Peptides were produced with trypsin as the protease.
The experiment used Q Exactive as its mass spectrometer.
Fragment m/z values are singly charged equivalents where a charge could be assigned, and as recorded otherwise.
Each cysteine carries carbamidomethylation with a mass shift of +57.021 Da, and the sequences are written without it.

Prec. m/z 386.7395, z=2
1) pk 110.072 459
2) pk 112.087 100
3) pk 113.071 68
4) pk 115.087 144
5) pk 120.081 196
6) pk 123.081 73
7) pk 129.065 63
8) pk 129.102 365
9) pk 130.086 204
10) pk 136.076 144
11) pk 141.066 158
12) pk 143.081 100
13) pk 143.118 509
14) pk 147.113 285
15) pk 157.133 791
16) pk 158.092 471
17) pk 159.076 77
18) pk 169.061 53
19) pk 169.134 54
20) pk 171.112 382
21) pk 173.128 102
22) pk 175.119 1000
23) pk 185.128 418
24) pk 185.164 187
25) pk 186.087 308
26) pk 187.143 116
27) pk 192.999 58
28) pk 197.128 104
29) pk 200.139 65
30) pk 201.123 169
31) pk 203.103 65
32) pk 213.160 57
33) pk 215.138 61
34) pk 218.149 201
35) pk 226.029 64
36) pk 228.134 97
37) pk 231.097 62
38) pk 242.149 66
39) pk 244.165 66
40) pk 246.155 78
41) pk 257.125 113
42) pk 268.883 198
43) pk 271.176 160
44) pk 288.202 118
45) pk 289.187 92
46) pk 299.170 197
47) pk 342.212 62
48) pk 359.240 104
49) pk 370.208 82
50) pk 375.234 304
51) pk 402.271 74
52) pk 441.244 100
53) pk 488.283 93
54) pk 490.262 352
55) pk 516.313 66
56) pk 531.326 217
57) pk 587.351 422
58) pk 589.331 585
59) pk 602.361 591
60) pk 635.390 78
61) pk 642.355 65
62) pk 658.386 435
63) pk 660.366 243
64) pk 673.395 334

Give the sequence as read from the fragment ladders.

Since the precursor at m/z 386.7395 has charge 2+, its neutral mass is 771.464 Da.

In the y series, reading runs from the C-terminus and begins at water plus a proton (19.018):
y1 175.119: +156.101 = R
y2 288.202: +113.083 = L/I
y3 375.234: +87.032 = S
y? 531.326: +156.092 = tentatively R, or G + V, order unknown
y? 602.361: +71.035 = A
y? 673.395: +71.034 = A
From: last y ion; to: whole peptide (MH+); difference: 99.08 = V

The b series is read from the N-terminus and starts from a proton (1.007):
b2 171.112: +170.105 = tentatively A + V, or G + L/I, order unknown
b3 242.149: +71.037 = A
b4 299.170: +57.021 = G

Given the precursor mass, the b ion at 299.170 and the y ion at 375.234 break bonds that are 99.08 apart: V

matched_peptide = VAAGVSIR; calculated_mass = 771.460 Da. Caveat: nothing in these steps tells L from I.

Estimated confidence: fairly high, 95%
Matched peaks: y1 = 175.119 | y6 = 602.361 | a2 = 143.118 | y1-NH3 = 158.092 | b2 = 171.112 | y7 = 673.395 | y3 = 375.234 | y5 = 531.326 | b4 = 299.170 | y2-NH3 = 271.176 | y2 = 288.202 | imm(R-NH3) = 112.087 | int AGV = 228.134 | b3 = 242.149